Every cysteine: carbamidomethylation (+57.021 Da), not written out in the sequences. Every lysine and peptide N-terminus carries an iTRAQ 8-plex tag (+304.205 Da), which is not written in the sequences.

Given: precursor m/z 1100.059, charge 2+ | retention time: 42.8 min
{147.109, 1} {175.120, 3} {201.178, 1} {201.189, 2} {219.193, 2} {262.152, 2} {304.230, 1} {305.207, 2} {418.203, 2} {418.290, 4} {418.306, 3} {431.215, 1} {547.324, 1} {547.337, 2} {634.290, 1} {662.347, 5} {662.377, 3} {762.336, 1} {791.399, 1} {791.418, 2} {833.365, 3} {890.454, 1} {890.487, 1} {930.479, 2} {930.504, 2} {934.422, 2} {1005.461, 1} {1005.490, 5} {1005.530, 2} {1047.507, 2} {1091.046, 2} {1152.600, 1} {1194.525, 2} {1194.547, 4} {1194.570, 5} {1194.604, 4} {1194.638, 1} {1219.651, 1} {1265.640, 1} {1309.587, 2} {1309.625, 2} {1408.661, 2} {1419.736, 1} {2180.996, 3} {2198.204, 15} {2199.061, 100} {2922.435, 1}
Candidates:
1. LEDEVDFLTAQSEQDR, 0.99
Modified residues: only the fixed ones
Formula: C86[13C]7H147N24[15N]O36
Backbone bonds with an ion: 13 of 15
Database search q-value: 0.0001
Fragment assignments: [(175.120, "y1"), (418.203, "y3"), (634.290, "y5"), (762.336, "y6"), (833.365, "y7"), (934.422, "y8"), (1047.507, "y9"), (1194.570, "y10"), (1309.587, "y11"), (1408.661, "y12"), (418.290, "b1"), (547.337, "b2"), (662.377, "b3"), (791.418, "b4"), (890.487, "b5"), (1005.490, "b6"), (1265.640, "b8"), (1419.736, "b10-H2O"), (1091.046, "parent-H2O++"), (2199.061, "parent")]

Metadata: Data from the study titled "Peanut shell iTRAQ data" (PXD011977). This one is from Arachis hypogaea. Experimental condition: run type: fraction series; material: shell; extract: high-pH reversed-phase peptide fraction; itraq channels: mixed treatment conditions. Protein cleavage by trypsin. Data acquired on TripleTOF 5600.